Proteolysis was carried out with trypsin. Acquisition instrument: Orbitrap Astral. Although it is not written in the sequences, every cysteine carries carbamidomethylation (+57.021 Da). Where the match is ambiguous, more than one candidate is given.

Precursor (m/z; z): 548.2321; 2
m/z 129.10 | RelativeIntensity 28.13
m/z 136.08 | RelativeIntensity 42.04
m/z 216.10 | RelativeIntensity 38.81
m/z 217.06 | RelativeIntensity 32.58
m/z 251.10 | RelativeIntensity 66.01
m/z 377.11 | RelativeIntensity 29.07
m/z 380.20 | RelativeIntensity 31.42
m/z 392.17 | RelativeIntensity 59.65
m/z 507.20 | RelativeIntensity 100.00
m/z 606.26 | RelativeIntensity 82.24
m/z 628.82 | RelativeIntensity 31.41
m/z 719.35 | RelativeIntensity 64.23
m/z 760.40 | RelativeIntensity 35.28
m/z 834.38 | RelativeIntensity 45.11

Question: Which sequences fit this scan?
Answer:
- M[Oxidation]NDLVDGCR - secure, 99%

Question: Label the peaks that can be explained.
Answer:
y3	392.17
y4	507.20
y5	606.26
y6	719.35
y7	834.38
b3	377.11

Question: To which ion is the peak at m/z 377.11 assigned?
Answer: Peak m/z 377.11 -> b3: the first 3 residues (MND), charge 1+.

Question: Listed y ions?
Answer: y3, y4, y5, y6 and y7.

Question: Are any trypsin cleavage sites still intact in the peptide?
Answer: Count: 0.

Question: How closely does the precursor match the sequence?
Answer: The calculated m/z is 548.2315, so the error is +1.1 ppm.